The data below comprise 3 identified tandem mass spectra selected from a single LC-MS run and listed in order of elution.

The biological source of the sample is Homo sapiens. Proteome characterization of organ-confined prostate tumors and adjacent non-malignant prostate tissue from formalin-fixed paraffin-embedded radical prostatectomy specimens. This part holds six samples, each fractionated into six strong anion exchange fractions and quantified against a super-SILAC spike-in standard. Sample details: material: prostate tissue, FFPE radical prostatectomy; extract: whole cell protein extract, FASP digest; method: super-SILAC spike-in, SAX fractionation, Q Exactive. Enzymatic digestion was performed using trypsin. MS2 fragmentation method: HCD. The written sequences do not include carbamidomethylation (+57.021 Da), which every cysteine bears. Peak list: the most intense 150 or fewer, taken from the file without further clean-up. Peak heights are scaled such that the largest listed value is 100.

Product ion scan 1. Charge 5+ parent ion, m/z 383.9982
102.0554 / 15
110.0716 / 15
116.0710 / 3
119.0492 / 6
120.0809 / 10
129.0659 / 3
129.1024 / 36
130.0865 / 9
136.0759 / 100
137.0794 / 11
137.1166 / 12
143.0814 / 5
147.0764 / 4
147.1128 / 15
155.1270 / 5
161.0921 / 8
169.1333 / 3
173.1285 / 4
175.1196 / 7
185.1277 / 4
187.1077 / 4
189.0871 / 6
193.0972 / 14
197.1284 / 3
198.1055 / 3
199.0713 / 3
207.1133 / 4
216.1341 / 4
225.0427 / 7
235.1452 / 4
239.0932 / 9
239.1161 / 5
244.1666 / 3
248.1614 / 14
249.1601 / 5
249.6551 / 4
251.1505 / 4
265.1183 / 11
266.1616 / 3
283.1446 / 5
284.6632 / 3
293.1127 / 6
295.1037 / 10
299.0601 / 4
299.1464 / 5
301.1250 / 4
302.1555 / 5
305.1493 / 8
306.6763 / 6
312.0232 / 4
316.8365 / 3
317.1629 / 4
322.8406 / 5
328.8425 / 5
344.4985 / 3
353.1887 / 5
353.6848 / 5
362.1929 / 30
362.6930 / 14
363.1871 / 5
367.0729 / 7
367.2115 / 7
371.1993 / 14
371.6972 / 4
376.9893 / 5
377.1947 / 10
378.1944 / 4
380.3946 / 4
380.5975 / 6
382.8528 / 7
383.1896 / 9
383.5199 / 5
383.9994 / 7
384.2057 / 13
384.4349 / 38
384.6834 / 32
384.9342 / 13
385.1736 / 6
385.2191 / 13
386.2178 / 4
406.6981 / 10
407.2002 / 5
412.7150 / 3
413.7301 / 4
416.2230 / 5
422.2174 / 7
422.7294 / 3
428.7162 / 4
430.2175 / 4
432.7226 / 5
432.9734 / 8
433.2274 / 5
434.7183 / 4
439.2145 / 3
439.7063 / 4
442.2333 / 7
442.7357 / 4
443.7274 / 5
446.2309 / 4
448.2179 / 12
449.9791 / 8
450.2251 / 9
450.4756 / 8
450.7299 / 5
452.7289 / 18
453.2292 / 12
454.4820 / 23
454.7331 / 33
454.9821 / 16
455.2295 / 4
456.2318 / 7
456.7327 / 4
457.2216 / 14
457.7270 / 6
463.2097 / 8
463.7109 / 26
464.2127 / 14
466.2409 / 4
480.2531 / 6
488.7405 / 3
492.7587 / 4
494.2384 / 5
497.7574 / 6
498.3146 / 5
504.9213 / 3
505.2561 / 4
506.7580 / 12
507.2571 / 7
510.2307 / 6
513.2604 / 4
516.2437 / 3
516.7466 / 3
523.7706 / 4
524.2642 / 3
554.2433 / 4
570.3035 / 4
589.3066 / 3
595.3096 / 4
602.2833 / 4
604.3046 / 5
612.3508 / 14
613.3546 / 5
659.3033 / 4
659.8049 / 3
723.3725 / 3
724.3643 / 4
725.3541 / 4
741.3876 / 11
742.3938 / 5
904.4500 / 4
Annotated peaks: Y immonium = 136.08; y1-H2O = 129.10; y6-H2O(2+) = 362.19; y7(2+) = 452.73; H immonium = 110.07; y1 = 147.11; E immonium = 102.06; y5 = 612.35; y2 = 248.16; y6-H2O(2+)+i = 362.69; y6(2+) = 371.20; b8(2+) = 457.22; b9(2+) = 506.76; b8-H2O(2+) = 448.22; y7(2+)+i = 453.23; y6 = 741.39; Y immonium+i = 137.08; YE-CO internal = 265.12; y1-NH3 = 130.09; a2 = 161.09; b8(3+) = 305.15; b9(2+)+i = 507.26; y3-H2O = 367.21; HKED internal = 510.23; YE internal = 293.11; b2 = 189.09; b8(2+)+i = 457.73; y5(2+) = 306.68; parent-H2O(5+)+i = 380.60; y6+i = 742.39; HT internal = 239.12; y7(3+) = 302.16; y5+i = 613.35; y7-H2O(2+) = 443.73; ENLH internal = 494.24; LH internal = 251.15; y6-NH3 = 724.36; y7 = 904.45; SK internal = 216.13; parent-H2O(5+) = 380.39; NLHT internal = 466.24; y4(2+) = 249.66; y12(3+)+i = 505.26; y6(2+)+i = 371.70; y12(3+) = 504.92; y6-H2O = 723.37; y2-NH3(2+) = 116.07; KH internal = 266.16
Call: TSSKHKEDVYENLHTK (99%)
Protein's organism: Homo sapiens
Neutral mass: 1914.955 Da

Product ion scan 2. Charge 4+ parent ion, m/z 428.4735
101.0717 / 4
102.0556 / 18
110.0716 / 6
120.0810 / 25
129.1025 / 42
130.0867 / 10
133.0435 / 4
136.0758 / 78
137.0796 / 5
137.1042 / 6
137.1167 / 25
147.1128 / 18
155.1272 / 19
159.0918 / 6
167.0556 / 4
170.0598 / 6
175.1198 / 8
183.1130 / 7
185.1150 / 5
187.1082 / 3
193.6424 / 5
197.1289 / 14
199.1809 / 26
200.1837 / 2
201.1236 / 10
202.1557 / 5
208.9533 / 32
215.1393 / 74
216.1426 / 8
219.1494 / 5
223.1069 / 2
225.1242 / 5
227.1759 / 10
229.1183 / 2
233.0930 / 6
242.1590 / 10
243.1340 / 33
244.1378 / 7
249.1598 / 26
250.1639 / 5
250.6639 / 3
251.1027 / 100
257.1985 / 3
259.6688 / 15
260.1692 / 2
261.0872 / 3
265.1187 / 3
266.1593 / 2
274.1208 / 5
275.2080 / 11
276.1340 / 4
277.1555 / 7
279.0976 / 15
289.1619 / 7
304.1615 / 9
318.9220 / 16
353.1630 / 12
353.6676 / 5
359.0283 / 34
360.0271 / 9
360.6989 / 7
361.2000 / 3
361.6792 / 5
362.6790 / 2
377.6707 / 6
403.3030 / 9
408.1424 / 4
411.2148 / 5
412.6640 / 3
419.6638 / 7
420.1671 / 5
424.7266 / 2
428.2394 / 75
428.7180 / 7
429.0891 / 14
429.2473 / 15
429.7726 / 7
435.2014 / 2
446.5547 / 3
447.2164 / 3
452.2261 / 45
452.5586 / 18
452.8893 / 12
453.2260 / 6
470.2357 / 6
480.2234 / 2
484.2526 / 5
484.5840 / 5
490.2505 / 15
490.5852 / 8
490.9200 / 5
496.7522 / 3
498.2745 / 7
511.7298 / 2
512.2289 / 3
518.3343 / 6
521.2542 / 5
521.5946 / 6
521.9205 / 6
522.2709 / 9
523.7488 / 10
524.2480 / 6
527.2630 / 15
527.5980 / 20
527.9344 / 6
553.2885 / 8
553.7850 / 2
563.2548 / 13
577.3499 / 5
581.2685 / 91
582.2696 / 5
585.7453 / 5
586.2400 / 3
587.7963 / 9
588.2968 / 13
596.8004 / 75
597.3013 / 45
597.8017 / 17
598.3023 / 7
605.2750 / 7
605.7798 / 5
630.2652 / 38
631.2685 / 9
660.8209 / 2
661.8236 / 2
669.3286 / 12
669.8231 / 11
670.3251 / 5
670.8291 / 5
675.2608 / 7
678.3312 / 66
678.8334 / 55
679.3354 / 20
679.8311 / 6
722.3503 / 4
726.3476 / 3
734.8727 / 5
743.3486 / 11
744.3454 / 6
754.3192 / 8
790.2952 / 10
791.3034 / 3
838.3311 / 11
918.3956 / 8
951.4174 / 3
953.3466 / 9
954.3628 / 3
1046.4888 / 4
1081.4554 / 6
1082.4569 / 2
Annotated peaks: Y immonium = 136.08; y10(2+) = 596.80; a2 = 215.14; y11(2+) = 678.33; y11(2+)+i = 678.83; y10(2+)+i = 597.30; y1-H2O = 129.10; b2 = 243.13; y11(2+)+2i = 679.34; y1 = 147.11; E immonium = 102.06; y10(2+)+2i = 597.80; y12(3+) = 490.25; y4(2+) = 259.67; y10-H2O(2+)+i = 588.30; y11-H2O(2+) = 669.33; y2 = 275.21; y1-NH3 = 130.09; y10-H2O(2+) = 587.80; y3 = 403.30; a2+i = 216.14; y12(3+)+i = 490.59; y9(2+) = 553.29; b2+i = 244.14; y10(2+)+3i = 598.30; y6(2+) = 360.70; y4 = 518.33; y11(2+)+3i = 679.83; Y immonium+i = 137.08; y3(2+) = 202.16; y12(3+)+2i = 490.92; y12(2+) = 734.87; b2-H2O = 225.12; y3-NH3(2+) = 193.64; y6(2+)+i = 361.20; y2-H2O = 257.20; y4(2+)+i = 260.17; y9(2+)+i = 553.79
Call: LELYSNRDSDDKKK (99%)
Protein's organism: Homo sapiens
Neutral mass: 1709.865 Da

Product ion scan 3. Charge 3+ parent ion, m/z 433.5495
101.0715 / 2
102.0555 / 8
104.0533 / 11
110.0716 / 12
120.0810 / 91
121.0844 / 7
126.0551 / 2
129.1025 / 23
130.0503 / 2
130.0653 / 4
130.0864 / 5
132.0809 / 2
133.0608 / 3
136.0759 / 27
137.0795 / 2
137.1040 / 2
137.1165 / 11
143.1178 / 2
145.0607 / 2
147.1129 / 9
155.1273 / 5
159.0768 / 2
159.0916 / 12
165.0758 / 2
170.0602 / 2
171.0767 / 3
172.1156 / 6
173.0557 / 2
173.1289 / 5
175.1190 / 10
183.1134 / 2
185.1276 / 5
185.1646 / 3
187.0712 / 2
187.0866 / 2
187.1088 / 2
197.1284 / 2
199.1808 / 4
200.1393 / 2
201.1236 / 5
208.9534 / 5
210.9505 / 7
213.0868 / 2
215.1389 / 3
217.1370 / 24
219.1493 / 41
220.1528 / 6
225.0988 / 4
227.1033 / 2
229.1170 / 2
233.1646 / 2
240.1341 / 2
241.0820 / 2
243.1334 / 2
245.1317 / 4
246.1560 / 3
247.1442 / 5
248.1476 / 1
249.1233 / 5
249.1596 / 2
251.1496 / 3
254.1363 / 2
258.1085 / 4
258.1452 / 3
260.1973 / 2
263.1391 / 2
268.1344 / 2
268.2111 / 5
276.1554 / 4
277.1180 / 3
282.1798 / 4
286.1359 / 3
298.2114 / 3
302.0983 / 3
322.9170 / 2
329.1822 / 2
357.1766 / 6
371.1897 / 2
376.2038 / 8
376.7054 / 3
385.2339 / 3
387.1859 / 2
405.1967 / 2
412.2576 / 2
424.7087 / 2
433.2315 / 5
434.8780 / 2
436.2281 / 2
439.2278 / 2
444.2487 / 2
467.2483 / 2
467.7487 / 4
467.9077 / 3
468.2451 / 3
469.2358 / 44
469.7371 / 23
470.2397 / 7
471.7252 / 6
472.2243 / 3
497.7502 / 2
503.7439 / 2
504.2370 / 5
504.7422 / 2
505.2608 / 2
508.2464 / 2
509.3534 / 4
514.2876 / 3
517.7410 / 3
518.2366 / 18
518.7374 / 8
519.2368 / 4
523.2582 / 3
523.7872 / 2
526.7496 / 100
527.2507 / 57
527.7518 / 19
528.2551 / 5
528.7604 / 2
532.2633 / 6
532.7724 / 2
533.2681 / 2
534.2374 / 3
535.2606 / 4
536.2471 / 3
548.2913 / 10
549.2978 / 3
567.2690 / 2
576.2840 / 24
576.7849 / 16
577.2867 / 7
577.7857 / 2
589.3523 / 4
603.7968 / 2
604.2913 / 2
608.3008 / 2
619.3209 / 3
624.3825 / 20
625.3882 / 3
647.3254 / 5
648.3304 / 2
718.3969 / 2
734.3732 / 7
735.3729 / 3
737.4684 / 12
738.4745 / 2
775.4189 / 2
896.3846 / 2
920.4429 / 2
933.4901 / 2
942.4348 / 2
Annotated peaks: y8(2+) = 526.75; F immonium = 120.08; y8(2+)+i = 527.25; y7(2+) = 469.24; a2 = 219.15; Y immonium = 136.08; y9(2+) = 576.28; y7(2+)+i = 469.74; y8(2+)+2i = 527.75; b8-H2O(2+) = 518.24; y9(2+)+i = 576.78; W immonium = 159.09; y1 = 175.12; y4-NH3 = 548.29; b8-H2O(2+)+i = 518.74; y5(2+) = 376.20; E immonium = 102.06; F immonium+i = 121.08; y5-NH3 = 734.37; WYRA internal = 577.29; y7(2+)+2i = 470.24; a2+i = 220.15; y8(2+)+3i = 528.26; b2 = 247.14; b8-H2O(2+)+2i = 519.24; DGE internal = 302.10; y5(2+)+i = 376.71; y3-NH3 = 385.23; y4-NH3+i = 549.30; y5-NH3+i = 735.37; y2 = 246.16; y8-H2O(2+) = 517.74; DG internal = 173.06; DG-CO internal = 145.06; Y immonium+i = 137.08; GE-CO internal = 159.08; GE internal = 187.07; y7-NH3 = 920.44; b2+i = 248.15
Call: FVDGEWYRAR (99%)
Protein's organism: Homo sapiens
Neutral mass: 1297.627 Da